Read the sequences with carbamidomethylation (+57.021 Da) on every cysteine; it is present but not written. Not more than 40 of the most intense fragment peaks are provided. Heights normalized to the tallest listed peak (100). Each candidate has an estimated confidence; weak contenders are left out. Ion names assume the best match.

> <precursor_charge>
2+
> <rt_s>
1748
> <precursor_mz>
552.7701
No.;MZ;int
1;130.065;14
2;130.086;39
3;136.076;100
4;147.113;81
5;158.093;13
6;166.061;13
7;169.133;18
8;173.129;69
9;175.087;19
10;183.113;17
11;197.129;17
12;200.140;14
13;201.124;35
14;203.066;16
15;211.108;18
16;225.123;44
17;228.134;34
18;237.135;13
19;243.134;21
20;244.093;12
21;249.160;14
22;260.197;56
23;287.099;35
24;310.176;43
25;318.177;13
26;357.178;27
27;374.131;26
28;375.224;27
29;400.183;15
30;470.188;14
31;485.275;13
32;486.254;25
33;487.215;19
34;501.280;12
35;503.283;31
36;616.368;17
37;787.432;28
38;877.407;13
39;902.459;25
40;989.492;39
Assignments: no ion series assigned
Best candidate: no peptide assigned
Observed mass: 1103.526 Da

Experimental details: Sample organism: Equus caballus. Experimental condition: material: synovial fluid; health: osteoarthritis; extract: ProteoMiner low-abundance protein enrichment, on-bead tryptic digest. Digestion protease: trypsin. MS instrument: Q Exactive.